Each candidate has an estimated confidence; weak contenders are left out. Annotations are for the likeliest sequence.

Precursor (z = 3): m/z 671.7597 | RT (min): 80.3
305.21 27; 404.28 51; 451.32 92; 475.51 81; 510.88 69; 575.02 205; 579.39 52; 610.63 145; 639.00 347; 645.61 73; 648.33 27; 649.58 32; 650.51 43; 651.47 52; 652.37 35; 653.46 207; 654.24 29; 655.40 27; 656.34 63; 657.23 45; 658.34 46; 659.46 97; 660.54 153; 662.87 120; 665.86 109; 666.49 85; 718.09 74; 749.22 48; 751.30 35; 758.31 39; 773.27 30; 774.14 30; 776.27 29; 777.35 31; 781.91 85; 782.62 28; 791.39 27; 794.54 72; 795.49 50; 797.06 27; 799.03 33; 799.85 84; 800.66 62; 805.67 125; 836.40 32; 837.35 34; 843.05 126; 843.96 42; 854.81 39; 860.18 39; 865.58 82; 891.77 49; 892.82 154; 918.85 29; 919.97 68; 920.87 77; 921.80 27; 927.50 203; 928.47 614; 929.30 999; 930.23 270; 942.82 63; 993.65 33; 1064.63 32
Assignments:
451.32: y1+ +K[TMTpro]
579.39: y2+ +Q
666.49: y3+ +S
794.54: y4+ +Q
865.58: y5+ +A
993.65: y6+ +Q
1064.63: y7+ +A
749.22: y8++ +K[TMTpro]
805.67: y9++ +L
404.28: b1+ +[TMTpro]-V
475.51: b3++ +LK[TMTpro]
575.02: b5++ +AQ
610.63: b6++ +A
718.09: b8++ +QS
781.91: b9++ +Q
Putative peptide: [TMTpro]-VLK[TMTpro]AQAQSQK[TMTpro], probability 99%
PTMs: a TMTpro tag on the N-terminus, a TMTpro tag on K3 and a TMTpro tag on K10; Molecular formula: C71[13C]21H160N18[15N]6O24; Intensity explained: 20%; Cleavages seen: 9 of 9; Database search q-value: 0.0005; Protein: Large ribosomal subunit protein eL34 (RPL34, P49207); Organism: Homo sapiens; Neutral mass: 2012.257 Da; Residues whose order the peaks leave open: none

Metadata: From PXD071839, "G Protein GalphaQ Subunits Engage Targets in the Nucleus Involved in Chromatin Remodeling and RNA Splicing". Sample from Homo sapiens. Experimental condition: strain: HEK293A; material: cells; extract: streptavidin pulldown of biotinylated proteins; multiplexed conditions: Galphaq(Q209L)-TurboID, Galphaq(wild type)-TurboID, TurboID-CaaX control. The digest was prepared with trypsin. Fragmentation: CID; instrument: Orbitrap Fusion. Fragment masses are of low resolution, good to about 0.5 m/z.